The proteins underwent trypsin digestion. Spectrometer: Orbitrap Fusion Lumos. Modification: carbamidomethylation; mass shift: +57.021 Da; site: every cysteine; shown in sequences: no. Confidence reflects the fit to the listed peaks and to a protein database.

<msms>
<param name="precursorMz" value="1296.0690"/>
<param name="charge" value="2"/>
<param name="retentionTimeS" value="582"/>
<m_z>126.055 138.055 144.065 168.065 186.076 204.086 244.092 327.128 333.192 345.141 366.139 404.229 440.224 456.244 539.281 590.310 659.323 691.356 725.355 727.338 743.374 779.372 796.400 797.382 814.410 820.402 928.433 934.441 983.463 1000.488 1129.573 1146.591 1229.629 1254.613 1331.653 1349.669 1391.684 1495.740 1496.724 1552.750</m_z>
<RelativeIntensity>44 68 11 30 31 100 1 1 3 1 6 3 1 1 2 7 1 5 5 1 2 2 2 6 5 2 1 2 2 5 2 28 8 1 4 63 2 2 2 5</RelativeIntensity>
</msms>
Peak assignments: 333.19 [y(2) +WK], 404.23 [y(3) +A], 590.31 [y(4) +W], 691.36 [y(5) +T], 820.40 [y(6) +E], 934.44 [y(7) +N], 456.24 [b(4)], 743.37 [b(6) +TW], 814.41 [b(7) +A], 1000.49 [b(8) +W], 539.28 [b(5)-H2O], 725.36 [b(6)-H2O], 796.40 [b(7)-H2O], 797.38 [b(7)-NH3], 983.46 [b(8)-NH3], 138.06 [HexNAc fragment oxonium], 144.07 [HexNAc fragment oxonium], 168.07 [HexNAc-2H2O oxonium], 186.08 [HexNAc-H2O oxonium], 204.09 [HexNAc oxonium], 366.14 [HexHexNAc oxonium], 1146.59 [Y0], 1349.67 [Y1], 1495.74 [Y1+Fuc], 1552.75 [Y2], 244.09 [internal-NE], 327.13 [internal-NET-H2O], 345.14 [internal-NET]
Best match: VIN(+1444.53)ETWAWK
Reliability: 0.90
Alternative assignments: none found
Modified residues: an N-glycan of composition HexNAc4Hex3Fuc1 on N3
Elemental formula: C111H171N17O53
Error: +1.0 ppm
Intensity explained: 85%
Measured neutral mass: 2590.123 Da
Residues the ladder does not order: V1-I2